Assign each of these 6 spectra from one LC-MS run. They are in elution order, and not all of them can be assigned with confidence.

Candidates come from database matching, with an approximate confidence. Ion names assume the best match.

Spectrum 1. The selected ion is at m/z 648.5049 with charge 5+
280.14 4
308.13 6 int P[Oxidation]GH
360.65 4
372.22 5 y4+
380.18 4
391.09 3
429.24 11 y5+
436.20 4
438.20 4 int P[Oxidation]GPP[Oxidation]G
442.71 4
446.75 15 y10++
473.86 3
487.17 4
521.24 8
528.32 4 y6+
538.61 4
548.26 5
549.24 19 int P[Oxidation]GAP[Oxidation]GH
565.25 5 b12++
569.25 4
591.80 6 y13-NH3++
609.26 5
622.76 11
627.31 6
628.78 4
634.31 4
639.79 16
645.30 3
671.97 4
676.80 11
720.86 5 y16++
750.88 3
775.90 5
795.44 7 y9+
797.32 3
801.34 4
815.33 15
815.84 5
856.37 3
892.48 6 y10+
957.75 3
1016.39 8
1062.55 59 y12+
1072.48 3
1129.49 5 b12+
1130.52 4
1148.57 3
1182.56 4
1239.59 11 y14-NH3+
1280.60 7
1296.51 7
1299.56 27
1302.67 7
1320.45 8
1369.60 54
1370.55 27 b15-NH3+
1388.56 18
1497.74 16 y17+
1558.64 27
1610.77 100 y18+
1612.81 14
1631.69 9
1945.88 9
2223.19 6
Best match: DGSP[Oxidation]GGKGDRGENGSP[Oxidation]GAP[Oxidation]GAP[Oxidation]GHP[Oxidation]GPP[Oxidation]GPVGPAGK - 0.30; or DGSP[Oxidation]GGKGDRGENGSP[Oxidation]GAP[Oxidation]GAP[Oxidation]GHP[Oxidation]GPPGP[Oxidation]VGPAGK - 0.10; or something else - 0.60

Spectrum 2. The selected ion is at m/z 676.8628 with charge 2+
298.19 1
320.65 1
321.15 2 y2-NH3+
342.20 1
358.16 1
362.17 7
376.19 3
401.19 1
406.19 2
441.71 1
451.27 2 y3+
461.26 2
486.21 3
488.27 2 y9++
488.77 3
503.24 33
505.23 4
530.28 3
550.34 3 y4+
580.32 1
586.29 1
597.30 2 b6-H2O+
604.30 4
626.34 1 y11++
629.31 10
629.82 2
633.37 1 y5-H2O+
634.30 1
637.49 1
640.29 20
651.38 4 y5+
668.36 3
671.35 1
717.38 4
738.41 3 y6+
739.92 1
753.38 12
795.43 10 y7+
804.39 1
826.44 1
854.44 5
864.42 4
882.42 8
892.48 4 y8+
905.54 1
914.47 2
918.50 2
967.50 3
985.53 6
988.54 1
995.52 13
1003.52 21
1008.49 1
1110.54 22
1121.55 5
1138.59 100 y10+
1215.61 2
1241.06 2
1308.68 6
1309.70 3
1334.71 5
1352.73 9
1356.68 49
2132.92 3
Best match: TIYT[Dehydrated]PGSTVLYR - 0.90

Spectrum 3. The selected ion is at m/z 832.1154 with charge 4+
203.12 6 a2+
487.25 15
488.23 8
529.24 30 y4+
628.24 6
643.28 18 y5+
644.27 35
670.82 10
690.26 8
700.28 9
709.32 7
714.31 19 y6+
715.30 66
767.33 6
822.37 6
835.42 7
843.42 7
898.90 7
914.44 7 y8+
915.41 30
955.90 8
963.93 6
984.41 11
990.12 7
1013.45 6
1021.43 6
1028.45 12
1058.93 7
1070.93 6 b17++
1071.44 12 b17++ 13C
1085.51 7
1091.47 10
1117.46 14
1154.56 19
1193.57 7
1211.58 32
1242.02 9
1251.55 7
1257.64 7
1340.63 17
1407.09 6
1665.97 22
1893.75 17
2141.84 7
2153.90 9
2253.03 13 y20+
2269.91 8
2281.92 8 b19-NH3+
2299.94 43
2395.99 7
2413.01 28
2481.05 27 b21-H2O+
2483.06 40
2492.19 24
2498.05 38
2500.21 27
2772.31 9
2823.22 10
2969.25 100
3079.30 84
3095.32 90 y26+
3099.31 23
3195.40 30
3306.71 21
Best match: MVQEQC[Carbamidomethyl]C[Carbamidomethyl]HSQLEELHC[Carbamidomethyl]ATGISLANEQD[Dehydrated]R - 0.20; or MVQEQC[Carbamidomethyl]C[Carbamidomethyl]HSQLEELHC[Carbamidomethyl]ATGISLANE[Dehydrated]QDR - 0.20; or something else - 0.60

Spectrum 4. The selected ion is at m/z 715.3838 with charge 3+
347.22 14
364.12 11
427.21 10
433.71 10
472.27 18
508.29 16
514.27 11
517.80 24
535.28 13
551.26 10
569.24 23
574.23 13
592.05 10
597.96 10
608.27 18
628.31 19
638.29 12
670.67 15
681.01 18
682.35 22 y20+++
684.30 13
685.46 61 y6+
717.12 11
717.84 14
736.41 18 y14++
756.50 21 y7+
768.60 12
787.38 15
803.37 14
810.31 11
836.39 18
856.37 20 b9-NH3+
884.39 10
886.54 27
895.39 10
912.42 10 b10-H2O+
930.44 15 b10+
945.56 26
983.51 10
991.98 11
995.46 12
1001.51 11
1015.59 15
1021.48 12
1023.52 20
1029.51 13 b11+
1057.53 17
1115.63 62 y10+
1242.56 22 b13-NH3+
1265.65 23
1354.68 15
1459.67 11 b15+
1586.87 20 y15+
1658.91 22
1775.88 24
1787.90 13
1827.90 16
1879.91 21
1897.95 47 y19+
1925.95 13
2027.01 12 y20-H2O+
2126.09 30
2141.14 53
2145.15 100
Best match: VFS[Dehydrated]NGADLSGVTEEAPLKLSK - 0.25; or VFSNGAD[Dehydrated]LSGVTEEAPLKLSK - 0.10; or something else - 0.65

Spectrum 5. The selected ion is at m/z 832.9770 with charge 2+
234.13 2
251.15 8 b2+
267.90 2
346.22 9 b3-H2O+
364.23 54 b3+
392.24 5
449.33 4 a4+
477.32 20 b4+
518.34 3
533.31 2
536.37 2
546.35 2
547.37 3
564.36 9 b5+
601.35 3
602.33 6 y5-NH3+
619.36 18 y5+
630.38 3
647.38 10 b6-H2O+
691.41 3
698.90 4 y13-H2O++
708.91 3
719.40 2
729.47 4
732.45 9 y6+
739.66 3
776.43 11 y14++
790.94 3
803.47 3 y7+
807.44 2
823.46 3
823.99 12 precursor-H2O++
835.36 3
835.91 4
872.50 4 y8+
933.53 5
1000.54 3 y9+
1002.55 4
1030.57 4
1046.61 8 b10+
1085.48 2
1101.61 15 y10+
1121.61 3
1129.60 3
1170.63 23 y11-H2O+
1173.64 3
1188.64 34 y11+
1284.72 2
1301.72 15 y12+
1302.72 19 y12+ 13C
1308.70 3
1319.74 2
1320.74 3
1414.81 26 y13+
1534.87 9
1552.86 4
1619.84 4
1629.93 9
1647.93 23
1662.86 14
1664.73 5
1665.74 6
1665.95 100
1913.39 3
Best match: IHLISTQS[Dehydrated]AIPYALR - 0.75; or IHLIST[Dehydrated]QSAIPYALR - 0.10

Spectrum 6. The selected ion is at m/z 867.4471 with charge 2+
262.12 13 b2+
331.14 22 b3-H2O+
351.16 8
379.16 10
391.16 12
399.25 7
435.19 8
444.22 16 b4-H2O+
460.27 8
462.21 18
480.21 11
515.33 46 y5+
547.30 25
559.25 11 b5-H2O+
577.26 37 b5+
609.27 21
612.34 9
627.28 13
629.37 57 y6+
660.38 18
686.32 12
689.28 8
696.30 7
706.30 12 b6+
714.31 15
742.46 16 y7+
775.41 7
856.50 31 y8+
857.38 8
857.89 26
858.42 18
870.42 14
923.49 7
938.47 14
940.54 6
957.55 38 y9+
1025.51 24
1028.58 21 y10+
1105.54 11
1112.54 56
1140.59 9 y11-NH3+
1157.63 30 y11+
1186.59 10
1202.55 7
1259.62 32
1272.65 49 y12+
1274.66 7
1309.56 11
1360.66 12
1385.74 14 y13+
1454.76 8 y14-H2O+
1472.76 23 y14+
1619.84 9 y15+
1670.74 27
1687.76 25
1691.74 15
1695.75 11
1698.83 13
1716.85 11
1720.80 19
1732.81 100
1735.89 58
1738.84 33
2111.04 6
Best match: [Carbamidomethyl]-GFSLDEATNLNGGLLR - 0.85; or something else - 0.15

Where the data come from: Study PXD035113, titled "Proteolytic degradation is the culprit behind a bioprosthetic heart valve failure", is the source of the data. The sample was obtained from Homo sapiens. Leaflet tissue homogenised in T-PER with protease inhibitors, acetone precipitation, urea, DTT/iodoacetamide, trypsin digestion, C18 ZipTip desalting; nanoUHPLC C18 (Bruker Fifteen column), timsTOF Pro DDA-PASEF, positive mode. The proteins had been digested by trypsin.